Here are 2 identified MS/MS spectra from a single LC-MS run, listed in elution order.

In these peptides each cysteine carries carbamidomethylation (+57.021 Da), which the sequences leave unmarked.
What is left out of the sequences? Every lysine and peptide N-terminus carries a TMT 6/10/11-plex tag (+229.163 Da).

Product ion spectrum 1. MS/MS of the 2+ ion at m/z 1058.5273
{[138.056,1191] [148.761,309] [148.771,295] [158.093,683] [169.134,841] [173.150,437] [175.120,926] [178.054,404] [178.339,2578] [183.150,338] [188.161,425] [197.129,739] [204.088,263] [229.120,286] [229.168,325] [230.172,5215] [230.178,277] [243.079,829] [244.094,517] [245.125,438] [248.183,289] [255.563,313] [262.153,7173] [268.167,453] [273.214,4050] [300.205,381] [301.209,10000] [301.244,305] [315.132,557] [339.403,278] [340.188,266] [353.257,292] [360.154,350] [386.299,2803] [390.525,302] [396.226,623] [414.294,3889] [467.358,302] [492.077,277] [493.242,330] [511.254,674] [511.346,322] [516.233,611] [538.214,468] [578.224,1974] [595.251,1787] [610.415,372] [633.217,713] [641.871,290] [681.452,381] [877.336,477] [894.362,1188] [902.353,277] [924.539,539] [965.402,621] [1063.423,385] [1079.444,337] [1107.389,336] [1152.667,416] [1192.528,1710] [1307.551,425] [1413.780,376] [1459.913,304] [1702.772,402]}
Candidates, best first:
1. AIPVAQDLNAPSDW(+31.99)DSR (probable)
Chemical formula: C88[13C]4H143N24[15N]O32
Precursor error: -1.7 ppm
Bond coverage: 13 of 16
Protein's organism: Homo sapiens
Labelled peaks: 158.09 -> y1-NH3; 169.13 -> internal PV-CO; 175.12 -> y1; 197.13 -> internal PV; 229.12 -> internal DL; 230.17 -> cleaved tag; 244.09 -> internal QD; 245.13 -> y2-NH3; 262.15 -> y2; 268.17 -> internal PVA; 273.21 -> a1; 301.21 -> b1; 315.13 -> internal AQD; 360.15 -> y3-NH3; 386.30 -> a2; 396.23 -> internal PVAQ; 414.29 -> b2; 511.25 -> internal PVAQD; 511.35 -> b3; 578.22 -> y4-NH3; 595.25 -> y4; 610.42 -> b4; 633.22 -> internal PSDW(+31.99)D; 681.45 -> b5; 877.34 -> y7-NH3; 894.36 -> y7; 924.54 -> b7; 965.40 -> y8; 1079.44 -> y9; 1192.53 -> y10; 1307.55 -> y11; 1702.77 -> y15

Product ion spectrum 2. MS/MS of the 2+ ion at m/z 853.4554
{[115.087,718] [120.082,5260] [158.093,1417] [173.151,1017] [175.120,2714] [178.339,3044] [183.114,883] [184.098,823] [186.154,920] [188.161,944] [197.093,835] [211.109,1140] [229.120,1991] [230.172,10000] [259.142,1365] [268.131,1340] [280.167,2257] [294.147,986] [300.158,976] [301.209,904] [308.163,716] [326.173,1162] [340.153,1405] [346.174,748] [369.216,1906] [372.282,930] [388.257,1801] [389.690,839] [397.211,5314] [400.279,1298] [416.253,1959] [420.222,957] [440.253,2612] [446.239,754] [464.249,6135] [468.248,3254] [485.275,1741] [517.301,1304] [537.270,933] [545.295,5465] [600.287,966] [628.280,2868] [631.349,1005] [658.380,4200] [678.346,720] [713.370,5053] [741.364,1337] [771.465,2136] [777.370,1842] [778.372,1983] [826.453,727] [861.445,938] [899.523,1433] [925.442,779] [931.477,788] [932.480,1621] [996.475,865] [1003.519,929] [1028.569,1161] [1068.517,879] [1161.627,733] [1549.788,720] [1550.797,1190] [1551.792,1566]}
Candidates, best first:
1. WELLQQ(+0.98)VDTSTR (probable)
Chemical formula: C72[13C]4H121N18[15N]O25
Precursor error: +4.5 ppm
Bond coverage: 8 of 11
Labelled peaks: 158.09 -> y1-NH3; 175.12 -> y1; 230.17 -> cleaved tag; 259.14 -> y2-NH3; 346.17 -> y3-NH3; 388.26 -> a1; 416.25 -> b1; 446.24 -> y4-H2O; 464.25 -> y4; 517.30 -> a2; 545.30 -> b2; 658.38 -> b3; 678.35 -> y6; 771.47 -> b4; 899.52 -> b5; 1028.57 -> b6; 1161.63 -> y10

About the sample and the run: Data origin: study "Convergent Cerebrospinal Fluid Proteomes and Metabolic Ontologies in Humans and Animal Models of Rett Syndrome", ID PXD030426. Species in the dataset: Homo sapiens and Rattus norvegicus. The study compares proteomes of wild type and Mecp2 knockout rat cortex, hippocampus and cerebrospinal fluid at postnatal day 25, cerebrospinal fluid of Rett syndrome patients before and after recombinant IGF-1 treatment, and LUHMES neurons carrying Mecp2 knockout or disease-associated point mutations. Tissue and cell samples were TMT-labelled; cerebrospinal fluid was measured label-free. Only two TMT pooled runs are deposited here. Enzymatic digestion was performed using trypsin. Mass spectrometer Orbitrap Fusion Lumos, fragmentation HCD.